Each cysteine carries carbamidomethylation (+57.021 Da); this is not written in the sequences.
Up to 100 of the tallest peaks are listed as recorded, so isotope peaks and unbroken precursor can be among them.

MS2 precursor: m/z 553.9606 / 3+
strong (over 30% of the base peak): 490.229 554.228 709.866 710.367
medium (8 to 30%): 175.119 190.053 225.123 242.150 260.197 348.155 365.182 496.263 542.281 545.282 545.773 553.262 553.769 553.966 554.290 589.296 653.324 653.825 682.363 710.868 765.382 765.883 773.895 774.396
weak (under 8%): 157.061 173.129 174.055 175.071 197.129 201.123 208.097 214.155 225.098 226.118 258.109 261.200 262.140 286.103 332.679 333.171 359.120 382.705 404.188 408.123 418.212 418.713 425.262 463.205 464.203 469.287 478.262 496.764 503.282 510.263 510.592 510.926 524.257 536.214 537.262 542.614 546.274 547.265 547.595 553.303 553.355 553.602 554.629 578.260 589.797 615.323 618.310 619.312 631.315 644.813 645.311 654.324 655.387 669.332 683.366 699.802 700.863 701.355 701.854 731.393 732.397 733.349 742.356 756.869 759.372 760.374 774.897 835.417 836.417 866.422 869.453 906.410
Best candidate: LQLQADRH(ox)QEHIR
Confidence: 0.90
Calculated mass: 1658.8601 Da
Matched intensity: 45%
Taxon: Homo sapiens
Measured neutral mass: 1658.860 Da
Annotated peaks:
| m/z | ion |
|---|---|
| 175.119 | y1 |
| 214.155 | a2 |
| 225.123 | b2-NH3 |
| 242.150 | b2 |
| 258.109 | int(QE) |
| 332.679 | y5-H2O²⁺ |
| 333.171 | y5-NH3²⁺ |
| 418.212 | y6²⁺ |
| 418.713 | y6²⁺ 13C |
| 425.262 | y3 |
| 496.263 | y7²⁺ |
| 496.764 | y7²⁺ 13C |
| 589.296 | y9²⁺ |
| 589.797 | y9²⁺ 13C |
| 618.310 | b10²⁺ |
| 644.813 | y10-NH3²⁺ |
| 645.311 | y10-NH3²⁺ 13C |
| 653.324 | y10²⁺ |
| 653.825 | y10²⁺ 13C |
| 654.324 | y10²⁺ 13C2 |
| 682.363 | y5 |
| 683.366 | y5 13C |
| 700.863 | y11-H2O²⁺ |
| 701.355 | y11-NH3²⁺ |
| 701.854 | y11-NH3²⁺ 13C |
| 709.866 | y11²⁺ |
| 710.367 | y11²⁺ 13C |
| 710.868 | y11²⁺ 13C2 |
| 765.382 | y12-NH3²⁺ |
| 765.883 | y12-NH3²⁺ 13C |
| 773.895 | y12²⁺ |
| 774.396 | y12²⁺ 13C |
| 774.897 | y12²⁺ 13C2 |
| 835.417 | y6 |
| 836.417 | y6 13C |

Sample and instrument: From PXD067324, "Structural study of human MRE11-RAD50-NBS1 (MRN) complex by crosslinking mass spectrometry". Taxonomy: Homo sapiens. Experimental condition: material: purified recombinant MRN complex with ATM and DNA; strain: Expi293F (expression host); treatment: BS3 crosslinking with 80 bp dsDNA, ATP and ATM; extract: in-gel trypsin digest. Digest: trypsin. These spectra were measured on Orbitrap Exploris 480. Fragment m/z values are singly charged equivalents where a charge could be assigned, and as recorded otherwise.